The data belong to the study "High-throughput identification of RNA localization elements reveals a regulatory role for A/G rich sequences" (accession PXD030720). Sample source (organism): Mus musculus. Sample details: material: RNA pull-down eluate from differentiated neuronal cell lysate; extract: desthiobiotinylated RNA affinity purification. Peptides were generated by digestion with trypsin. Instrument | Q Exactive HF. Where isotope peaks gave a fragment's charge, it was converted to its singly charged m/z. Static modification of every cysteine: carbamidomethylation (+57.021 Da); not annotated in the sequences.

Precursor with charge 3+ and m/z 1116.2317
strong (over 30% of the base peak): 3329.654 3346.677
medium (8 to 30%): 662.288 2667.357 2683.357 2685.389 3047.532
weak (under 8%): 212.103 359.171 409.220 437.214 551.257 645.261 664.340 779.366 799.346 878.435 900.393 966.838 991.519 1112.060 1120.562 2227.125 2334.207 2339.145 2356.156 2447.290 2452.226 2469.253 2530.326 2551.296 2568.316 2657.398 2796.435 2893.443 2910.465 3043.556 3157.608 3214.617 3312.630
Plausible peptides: unknown